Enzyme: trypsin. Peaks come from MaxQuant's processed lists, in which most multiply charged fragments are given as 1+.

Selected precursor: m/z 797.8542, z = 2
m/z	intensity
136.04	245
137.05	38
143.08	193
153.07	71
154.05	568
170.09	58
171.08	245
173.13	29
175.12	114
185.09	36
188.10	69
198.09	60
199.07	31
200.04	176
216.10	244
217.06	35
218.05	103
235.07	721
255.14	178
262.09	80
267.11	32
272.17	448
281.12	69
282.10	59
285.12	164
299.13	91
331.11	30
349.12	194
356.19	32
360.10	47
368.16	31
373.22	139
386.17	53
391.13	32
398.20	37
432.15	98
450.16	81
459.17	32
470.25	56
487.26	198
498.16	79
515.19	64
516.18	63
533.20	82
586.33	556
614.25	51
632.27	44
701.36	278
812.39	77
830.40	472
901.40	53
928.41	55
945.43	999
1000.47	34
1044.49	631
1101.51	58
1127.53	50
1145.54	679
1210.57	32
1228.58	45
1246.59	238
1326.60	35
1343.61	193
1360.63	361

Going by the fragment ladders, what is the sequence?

In neutral form, the 2+ precursor at m/z 797.8542 has a mass of 1593.694 Da.

Start at 19.018 (water plus a proton) and follow the y series from the C-terminus:
y1 175.12: +156.10 = R
y2 272.17: +97.05 = P
y3 373.22: +101.05 = T
y4 487.26: +114.04 = N
y5 586.33: +99.07 = V
y6 701.36: +115.03 = D
y7 830.40: +129.04 = E
y8 945.43: +115.03 = D
y9 1044.49: +99.06 = V
y10 1145.54: +101.05 = T
y11 1246.59: +101.05 = T
y12 1360.63: +114.04 = N
Remainder from the last y ion to MH+: 234.07 = maybe M(+15.99) + S; order not shown

b series from the N-terminal end, starting value H+ (1.007):
b2 235.07: +234.06 = maybe M(+15.99) + S; order not shown
b3 349.12: +114.05 = N
b4 450.16: +101.04 = T

What the steps support is <gap 234.06>NTTVDEDVNTPR; they leave the rest open.

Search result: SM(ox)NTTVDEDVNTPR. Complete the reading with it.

SM(ox) weighs 234.067, for the gap of 234.06.
Peptide mass: 1593.694 Da (calculated).

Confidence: 99%
Explained peaks:
y1: 175.12
y2: 272.17
y3: 373.22
y4: 487.26
y5: 586.33
y6: 701.36
y7: 830.40
y8: 945.43
y9: 1044.49
y10: 1145.54
y11: 1246.59
y12: 1360.63
b2: 235.07
b3: 349.12
b4: 450.16
y2-NH3: 255.14
y3-NH3: 356.19
y7-H2O: 812.39
y8-NH3: 928.41
y10-H2O: 1127.53
y11-H2O: 1228.58
y12-NH3: 1343.61
b2-CH4SO: 171.08
b2-H2O: 217.06
b3-CH4SO: 285.12
b3-H2O: 331.11
b4-CH4SO: 386.17
b4-H2O: 432.15
b6-H2O: 632.27
internal NT-CO: 188.10
internal NT-H2O: 198.09
internal NT: 216.10
internal M(ox)N: 262.09
internal DED: 360.10
internal VDED: 459.17